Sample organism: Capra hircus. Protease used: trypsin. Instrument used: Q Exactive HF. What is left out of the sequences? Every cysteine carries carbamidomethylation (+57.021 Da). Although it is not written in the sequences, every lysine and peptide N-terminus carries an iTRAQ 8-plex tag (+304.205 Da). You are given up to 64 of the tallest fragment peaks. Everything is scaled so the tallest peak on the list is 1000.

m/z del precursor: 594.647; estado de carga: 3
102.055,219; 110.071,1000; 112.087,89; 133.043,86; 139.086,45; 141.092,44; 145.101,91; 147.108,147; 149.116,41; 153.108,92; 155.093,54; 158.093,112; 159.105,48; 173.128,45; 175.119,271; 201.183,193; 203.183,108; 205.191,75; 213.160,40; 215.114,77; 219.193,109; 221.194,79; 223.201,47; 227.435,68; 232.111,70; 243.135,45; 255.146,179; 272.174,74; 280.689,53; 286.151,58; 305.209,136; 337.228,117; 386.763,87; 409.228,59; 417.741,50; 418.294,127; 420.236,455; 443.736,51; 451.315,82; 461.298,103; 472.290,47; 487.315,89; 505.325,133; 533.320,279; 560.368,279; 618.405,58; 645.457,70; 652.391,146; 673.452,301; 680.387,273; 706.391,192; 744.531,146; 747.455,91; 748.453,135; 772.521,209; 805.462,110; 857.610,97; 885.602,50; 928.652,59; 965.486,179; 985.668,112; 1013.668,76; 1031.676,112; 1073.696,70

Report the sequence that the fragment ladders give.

The precursor ion (m/z 594.647, charge 3+) has a neutral mass of 1780.919 Da.

Take water plus a proton (19.018) as the start and read the y series from the C-terminus:
y1 175.119: +156.101 = R
y2 272.174: +97.055 = P
y4 472.290: +200.116 = a gap that could be L/I + S, or T + V
y6 706.391: +234.101 = a gap that could be A + Y, or F + S, or H + P
y7 805.462: +99.071 = V
y8 965.486: +160.024 = C(+57.02)
Taking the last y ion from MH+ leaves 816.44 = residues left unassigned

b ions, from the N-terminus, starting at a proton (1.007):
b1 420.236: +419.229 = D with the terminal +304.21
b2 533.320: +113.084 = L/I
b3 680.387: +147.067 = F

Across the two ladders, b 680.387 to the complement of y 965.486: 137.06 = H

Combined: DLFHCV<gap 234.101><gap 200.116>PR. These steps give only the mass of each gap. L stands for leucine or isoleucine, which have the same mass.

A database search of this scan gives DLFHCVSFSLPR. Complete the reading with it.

234.101: SF, 234.100 by calculation
200.116: SL, 200.116 by calculation
Total: 1780.924 Da calculated, 1780.919 Da from the precursor.

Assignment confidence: very strong
Explained peaks:
110.071 → imm(H)
112.087 → imm(R-NH3)
133.043 → imm(C(cam))
158.093 → y1-NH3
175.119 → y1
255.146 → y2-NH3
272.174 → y2
409.228 → b4++
420.236 → b1
472.290 → y4
505.325 → a2
533.320 → b2
652.391 → a3
680.387 → b3
706.391 → y6
805.462 → y7
965.486 → y8